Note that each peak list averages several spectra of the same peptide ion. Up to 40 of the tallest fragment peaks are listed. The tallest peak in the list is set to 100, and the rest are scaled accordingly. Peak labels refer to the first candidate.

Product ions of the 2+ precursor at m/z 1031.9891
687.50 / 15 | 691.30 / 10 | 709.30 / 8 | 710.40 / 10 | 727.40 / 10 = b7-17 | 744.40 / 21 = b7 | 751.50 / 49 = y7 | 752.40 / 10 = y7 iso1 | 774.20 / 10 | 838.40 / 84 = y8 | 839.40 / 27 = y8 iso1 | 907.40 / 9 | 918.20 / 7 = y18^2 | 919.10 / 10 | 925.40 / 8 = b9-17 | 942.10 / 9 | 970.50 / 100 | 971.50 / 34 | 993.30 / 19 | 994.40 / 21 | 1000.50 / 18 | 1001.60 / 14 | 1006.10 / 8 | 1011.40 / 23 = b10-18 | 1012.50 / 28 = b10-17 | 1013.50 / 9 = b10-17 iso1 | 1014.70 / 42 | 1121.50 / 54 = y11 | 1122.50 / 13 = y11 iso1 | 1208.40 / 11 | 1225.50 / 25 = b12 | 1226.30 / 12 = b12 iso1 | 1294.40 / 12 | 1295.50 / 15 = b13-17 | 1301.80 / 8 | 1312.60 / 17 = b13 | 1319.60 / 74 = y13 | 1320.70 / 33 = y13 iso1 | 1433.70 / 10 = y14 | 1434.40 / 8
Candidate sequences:
  LDLSNSNPTSPVSPSSM[+15.9949]ASR, probability 0.90
Modified residues: oxidation on M17; Chemical formula: C83H139N25O34S; Share of listed intensity explained: 59%; Cleavages seen: 6 of 19; Source protein: Protein kinase wis1 (wis1, P33886); Protein positions: 241-260; Taxon: Schizosaccharomyces pombe; Order taken from the database: L1-D2, L3-S6, P8-T9, S10-V12, P14-R20

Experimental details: The sample is from Schizosaccharomyces pombe. Fragmentation by CID. Fragment tolerance: 0.5 m/z.